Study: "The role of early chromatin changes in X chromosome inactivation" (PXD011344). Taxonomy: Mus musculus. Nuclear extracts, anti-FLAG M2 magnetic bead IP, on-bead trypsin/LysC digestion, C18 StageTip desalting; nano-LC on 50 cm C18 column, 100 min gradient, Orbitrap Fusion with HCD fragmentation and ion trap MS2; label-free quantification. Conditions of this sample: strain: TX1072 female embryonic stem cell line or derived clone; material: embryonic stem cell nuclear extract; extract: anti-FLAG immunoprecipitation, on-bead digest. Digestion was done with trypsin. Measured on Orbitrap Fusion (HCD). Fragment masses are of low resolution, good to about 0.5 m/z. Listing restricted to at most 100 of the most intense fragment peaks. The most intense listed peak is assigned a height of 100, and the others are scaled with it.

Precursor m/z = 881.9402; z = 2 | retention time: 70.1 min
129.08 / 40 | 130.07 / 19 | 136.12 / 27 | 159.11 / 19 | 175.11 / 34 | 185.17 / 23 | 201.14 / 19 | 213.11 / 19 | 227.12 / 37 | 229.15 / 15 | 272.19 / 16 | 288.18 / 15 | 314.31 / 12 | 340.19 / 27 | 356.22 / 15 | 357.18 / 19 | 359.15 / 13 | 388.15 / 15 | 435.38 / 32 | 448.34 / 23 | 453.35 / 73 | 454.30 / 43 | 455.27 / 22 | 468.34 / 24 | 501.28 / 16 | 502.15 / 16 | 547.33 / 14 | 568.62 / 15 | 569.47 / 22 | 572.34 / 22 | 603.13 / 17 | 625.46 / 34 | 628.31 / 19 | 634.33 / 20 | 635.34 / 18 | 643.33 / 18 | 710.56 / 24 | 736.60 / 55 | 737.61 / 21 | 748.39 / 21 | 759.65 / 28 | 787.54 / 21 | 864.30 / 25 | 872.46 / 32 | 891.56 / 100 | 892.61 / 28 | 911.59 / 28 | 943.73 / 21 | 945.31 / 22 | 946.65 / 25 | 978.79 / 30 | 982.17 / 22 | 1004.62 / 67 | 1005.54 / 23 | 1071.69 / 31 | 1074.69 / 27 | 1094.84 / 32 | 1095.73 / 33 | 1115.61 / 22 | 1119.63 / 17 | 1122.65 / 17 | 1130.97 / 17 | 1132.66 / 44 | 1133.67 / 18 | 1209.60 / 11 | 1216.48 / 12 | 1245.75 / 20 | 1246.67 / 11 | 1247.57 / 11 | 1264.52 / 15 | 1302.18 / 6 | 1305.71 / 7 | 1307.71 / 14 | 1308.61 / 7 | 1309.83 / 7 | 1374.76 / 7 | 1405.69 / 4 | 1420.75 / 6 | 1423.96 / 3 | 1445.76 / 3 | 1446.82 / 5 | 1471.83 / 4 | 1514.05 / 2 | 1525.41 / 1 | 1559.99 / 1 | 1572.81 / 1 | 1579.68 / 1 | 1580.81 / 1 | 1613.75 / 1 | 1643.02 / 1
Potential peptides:
- MGCPELQIGEASVTSLK, 99%
PTMs: none | Monoisotopic mass: 1761.8641 Da | Precursor error: +1.0 ppm | Cleavages seen: 9 of 16 | Taxon: Mus musculus | Neutral mass: 1761.866 Da | Residues whose order the peaks leave open: M1-C3, G9-A11, T14-K17
Annotated peaks:
448.34: y4
547.33: y5
634.33: y6
891.56: y9
1004.62: y10
1132.66: y11
1245.75: y12
1374.76: y13
1471.83: y14
736.60: y14^2
872.46: b8
1216.48: b12
129.08: y1-H2O
1115.61: y11-NH3
892.61: y9 iso1
1005.54: y10 iso1
1133.67: y11 iso1
1246.67: y12 iso1